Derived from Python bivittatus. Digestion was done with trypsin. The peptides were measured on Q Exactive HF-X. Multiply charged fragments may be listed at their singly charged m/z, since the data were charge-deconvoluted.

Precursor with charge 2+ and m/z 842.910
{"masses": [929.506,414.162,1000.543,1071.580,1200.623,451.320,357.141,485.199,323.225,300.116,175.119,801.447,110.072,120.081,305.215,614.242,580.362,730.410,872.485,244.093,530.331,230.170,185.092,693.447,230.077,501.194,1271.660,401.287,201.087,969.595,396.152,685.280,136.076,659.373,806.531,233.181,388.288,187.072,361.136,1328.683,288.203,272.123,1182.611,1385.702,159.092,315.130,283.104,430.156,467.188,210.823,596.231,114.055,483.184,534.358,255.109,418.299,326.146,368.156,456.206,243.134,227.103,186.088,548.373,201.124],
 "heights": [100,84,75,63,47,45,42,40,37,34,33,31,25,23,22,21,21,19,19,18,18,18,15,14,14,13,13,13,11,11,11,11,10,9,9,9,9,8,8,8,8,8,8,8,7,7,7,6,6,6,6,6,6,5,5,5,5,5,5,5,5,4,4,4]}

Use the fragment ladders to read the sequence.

Precursor neutral mass is 1683.805 Da (m/z 842.910, charge state 2+).

For the y series, read from the C-terminus and start from water plus a proton (19.018):
y1 175.119: +156.101 = R
y2 288.203: +113.084 = L/I
y3 401.287: +113.084 = L/I
y4 530.331: +129.044 = E
y5 659.373: +129.042 = E
y6 730.410: +71.037 = A
y7 801.447: +71.037 = A
y8 872.485: +71.038 = A
y9 929.506: +57.021 = G
y10 1000.543: +71.037 = A
y11 1071.580: +71.037 = A
y12 1200.623: +129.043 = E
y13 1271.660: +71.037 = A
y14 1328.683: +57.023 = G
y15 1385.702: +57.019 = G
Spacing between the final y ion and MH+: 299.11 = unidentified residues

From a start of one proton (1.007), the b ions read from the N-terminal end:
b1 114.055: +113.048 = A with the terminal +42.01
b2 185.092: +71.037 = A
b3 300.116: +115.024 = D
b4 357.141: +57.025 = G
b5 414.162: +57.021 = G
b6 485.199: +71.037 = A
b7 614.242: +129.043 = E
b8 685.280: +71.038 = A

The sequence assigned to this spectrum is (ac)-AADGGAEAAGAAAEELLR, and its computed mass is 1683.806 Da. The mass differences alone cannot distinguish L from I.

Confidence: near certain, 99%
Fragment ions:
114.06,b1
175.12,y1
185.09,b2
186.09,int(GGA)
187.07,int(AD)
201.09,int(AE)
230.08,int(DGG)
243.13,int(EL)
244.09,int(ADG)
272.12,a3
288.20,y2
300.12,b3
315.13,int(GGAE)
357.14,b4
396.15,b5-18
401.29,y3
414.16,b5
467.19,b6-18
485.20,b6
530.33,y4
596.23,b7-18
614.24,b7
659.37,y5
685.28,b8
730.41,y6
801.45,y7
872.49,y8
929.51,y9
1000.54,y10
1071.58,y11
1182.61,y12-18
1200.62,y12
1271.66,y13
1328.68,y14
1385.70,y15